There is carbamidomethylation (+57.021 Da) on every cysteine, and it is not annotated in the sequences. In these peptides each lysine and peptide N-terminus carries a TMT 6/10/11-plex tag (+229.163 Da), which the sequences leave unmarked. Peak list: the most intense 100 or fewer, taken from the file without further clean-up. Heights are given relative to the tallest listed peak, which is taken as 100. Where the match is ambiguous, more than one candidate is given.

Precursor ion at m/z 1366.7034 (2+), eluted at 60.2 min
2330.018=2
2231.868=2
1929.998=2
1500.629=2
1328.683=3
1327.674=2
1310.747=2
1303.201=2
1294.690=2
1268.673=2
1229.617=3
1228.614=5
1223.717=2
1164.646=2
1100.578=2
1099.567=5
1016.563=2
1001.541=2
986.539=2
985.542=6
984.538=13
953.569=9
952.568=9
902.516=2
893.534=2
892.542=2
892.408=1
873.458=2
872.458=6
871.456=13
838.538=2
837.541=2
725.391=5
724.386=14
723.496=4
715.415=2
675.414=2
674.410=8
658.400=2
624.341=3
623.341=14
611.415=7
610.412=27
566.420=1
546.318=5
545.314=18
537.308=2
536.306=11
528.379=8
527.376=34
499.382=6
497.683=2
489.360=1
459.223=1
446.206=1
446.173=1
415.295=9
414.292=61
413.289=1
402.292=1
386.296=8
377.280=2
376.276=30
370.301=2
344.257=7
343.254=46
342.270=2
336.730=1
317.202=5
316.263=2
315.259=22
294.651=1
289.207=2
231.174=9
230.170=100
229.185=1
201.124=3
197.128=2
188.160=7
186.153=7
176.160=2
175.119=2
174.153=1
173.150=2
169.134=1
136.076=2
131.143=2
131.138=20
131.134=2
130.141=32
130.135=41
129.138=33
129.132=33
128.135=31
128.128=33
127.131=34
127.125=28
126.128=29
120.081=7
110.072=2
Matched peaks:
mz,ion
120.081,immonium F
126.128,tag reporter
127.125,tag reporter
127.131,tag reporter
128.128,tag reporter
128.135,tag reporter
129.132,tag reporter
129.138,tag reporter
130.135,tag reporter
130.141,tag reporter
131.134,tag reporter
131.138,tag reporter
131.143,tag reporter
230.170,whole tag
231.174,whole tag 13C
315.259,a1
316.263,a1 13C
343.254,b1
344.257,b1 13C
376.276,y1
377.280,y1 13C
386.296,a2
414.292,b2
415.295,b2 13C
499.382,a3
527.376,b3
528.379,b3 13C
536.306,y2
537.308,y2 13C
610.412,b4-CH4SO
611.415,b4-CH4SO 13C
623.341,y3
624.341,y3 13C
674.410,b4
675.414,b4 13C
723.496,b5-CH4SO
724.386,y4
725.391,y4 13C
837.541,b6-CH4SO
838.538,b6-CH4SO 13C
871.456,y5
872.458,y5 13C
873.458,y5 13C2
952.568,b7-CH4SO
953.569,b7-CH4SO 13C
984.538,y6
985.542,y6 13C
986.539,y6 13C2
1016.563,b7
1099.567,y7
1100.578,y7 13C
1228.614,y8
1229.617,y8 13C
1327.674,y9
1328.683,y9 13C
Putative peptide: LALM[+15.9949]LNDM[+15.9949]ELVEDIFTSCK
Certainty: 0.99
Mods: oxidation on M4 and oxidation on M8 | Formula: C113[13C]8H200N24[15N]2O38S3 | Calculated monoisotopic mass: 2731.3888 Da | Precursor mass error: +1.3 ppm | Backbone bonds with an ion: 14 of 18 | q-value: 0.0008 | Protein: 26S proteasome non-ATPase regulatory subunit 2 (Psmd2, Q8VDM4) | Order taken from the database: L5-D7, M8-L10

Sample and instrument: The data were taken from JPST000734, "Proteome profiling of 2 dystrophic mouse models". Organism(s): Mus musculus. Experimental condition: strain: C57BL/6 background; material: tibialis anterior muscle; health: mixed: healthy and Duchenne muscular dystrophy models; time: 80 weeks of age; multiplexed genotypes: wild type, mdx, mdx52 (3 mice each); fraction: IEF fraction 16. The digestion used trypsin. Instrument used: Q Exactive. Fragmentation used: HCD.